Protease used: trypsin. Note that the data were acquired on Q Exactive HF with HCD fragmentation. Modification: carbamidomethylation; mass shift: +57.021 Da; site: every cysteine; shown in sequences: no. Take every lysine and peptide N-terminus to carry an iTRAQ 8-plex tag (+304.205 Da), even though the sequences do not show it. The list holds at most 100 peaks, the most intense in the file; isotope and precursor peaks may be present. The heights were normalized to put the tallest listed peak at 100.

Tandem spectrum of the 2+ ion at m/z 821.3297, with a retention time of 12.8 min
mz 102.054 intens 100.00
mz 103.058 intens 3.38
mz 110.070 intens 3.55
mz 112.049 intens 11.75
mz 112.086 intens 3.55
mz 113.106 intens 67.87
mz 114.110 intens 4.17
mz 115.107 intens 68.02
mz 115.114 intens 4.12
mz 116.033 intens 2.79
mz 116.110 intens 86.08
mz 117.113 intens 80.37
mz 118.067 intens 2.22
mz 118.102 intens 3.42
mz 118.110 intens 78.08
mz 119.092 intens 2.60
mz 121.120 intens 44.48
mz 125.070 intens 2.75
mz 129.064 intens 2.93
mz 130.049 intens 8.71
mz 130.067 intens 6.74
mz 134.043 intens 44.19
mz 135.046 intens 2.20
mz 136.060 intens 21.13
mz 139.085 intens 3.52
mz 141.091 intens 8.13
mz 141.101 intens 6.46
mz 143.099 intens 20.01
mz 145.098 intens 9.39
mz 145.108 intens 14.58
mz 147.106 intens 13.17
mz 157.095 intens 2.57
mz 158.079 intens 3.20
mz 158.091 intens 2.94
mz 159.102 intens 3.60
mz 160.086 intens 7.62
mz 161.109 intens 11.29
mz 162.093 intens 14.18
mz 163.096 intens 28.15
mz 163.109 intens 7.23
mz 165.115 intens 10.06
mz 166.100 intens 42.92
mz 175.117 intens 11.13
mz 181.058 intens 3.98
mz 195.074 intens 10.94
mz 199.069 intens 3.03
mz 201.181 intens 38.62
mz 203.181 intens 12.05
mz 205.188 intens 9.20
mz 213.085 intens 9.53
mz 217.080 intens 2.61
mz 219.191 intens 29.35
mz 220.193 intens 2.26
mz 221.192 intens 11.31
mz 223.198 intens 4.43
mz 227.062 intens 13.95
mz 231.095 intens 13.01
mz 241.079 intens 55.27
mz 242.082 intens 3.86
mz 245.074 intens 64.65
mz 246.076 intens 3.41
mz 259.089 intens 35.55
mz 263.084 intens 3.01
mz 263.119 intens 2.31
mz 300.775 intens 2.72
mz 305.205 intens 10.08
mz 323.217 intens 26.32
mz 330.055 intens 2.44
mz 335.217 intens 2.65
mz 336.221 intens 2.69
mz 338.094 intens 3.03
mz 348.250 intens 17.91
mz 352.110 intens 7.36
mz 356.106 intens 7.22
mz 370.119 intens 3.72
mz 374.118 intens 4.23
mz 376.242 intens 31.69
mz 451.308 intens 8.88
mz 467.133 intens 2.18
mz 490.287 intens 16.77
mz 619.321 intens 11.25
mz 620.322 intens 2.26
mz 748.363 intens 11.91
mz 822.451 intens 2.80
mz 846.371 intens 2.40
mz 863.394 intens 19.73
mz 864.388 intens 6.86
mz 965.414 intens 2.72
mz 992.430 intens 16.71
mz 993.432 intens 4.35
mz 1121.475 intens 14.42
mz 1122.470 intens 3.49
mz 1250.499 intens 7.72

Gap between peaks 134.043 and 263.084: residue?
The two peaks differ by 129.041; this matches glutamate (E), residue mass 129.043.

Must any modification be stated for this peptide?
No, none.

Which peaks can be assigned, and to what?
imm. E 102.054, imm. E isotope 103.058, reporter ion 113.106, reporter ion 114.110, reporter ion 115.107, reporter ion 115.114, y1-H2O 116.033, reporter ion 116.110, reporter ion 117.113, reporter ion 118.102, reporter ion 118.110, reporter ion 121.120, y1 134.043, y1 isotope 135.046, y2-H2O 245.074, y2-H2O isotope 246.076, y2 263.084, a1 348.250, y3-H2O 374.118, b1 376.242, b2 490.287, b3 619.321, b3 isotope 620.322, b4 748.363, b5-NH3 846.371, b5 863.394, b6 992.430, b6 isotope 993.432, b7 1121.475, b7 isotope 1122.470

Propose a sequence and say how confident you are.
ANEEDEEEEED [99%]

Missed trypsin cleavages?
None were missed.

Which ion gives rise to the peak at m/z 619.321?
m/z 619.321 is b3: the first 3 residues (ANE), charge 1+.

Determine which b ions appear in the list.
b1, b2, b3, b4, b5, b6 and b7.